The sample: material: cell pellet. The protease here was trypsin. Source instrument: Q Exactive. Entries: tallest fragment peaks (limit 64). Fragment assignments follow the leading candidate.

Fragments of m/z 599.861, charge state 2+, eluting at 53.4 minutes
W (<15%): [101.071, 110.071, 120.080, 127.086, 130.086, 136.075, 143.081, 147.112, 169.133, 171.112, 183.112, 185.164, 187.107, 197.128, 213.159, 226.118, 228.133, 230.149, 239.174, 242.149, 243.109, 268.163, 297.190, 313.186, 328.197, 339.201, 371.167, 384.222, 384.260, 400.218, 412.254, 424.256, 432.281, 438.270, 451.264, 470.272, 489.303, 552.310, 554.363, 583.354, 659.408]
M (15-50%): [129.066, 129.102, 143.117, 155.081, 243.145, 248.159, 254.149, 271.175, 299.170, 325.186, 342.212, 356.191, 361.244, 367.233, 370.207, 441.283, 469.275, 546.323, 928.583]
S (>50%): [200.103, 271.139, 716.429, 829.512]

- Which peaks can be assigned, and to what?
  a2 101.071, b2 129.066, y1-H2O 129.102, y1-NH3 130.086, internal-AA 143.081, internal-AV-CO 143.117, y1 147.112, internal-AV 171.112, internal-VL-CO 185.164, b3 200.103, internal-VL 213.159, internal-GIG 228.133, y2-H2O 230.149, internal-AAV 242.149, a4 243.145, y2 248.159, b4 271.139, internal-GAAV 299.170, a5 342.212, y3 361.244, b5 370.207, y4 432.281, y5 489.303, y6 546.323, y7 659.408, y8 716.429, y9 829.512, y10 928.583

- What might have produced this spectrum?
  AGAAVLGIGGALTK, probability 0.99

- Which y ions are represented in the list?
  y1, y2, y3, y4, y5, y6, y7, y8, y9 and y10.

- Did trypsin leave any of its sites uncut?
  No missed sites.

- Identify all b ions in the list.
  b2, b3, b4 and b5.

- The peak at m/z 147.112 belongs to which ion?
  m/z 147.112 is identified as y1, representing the last residue (K), charge 1+.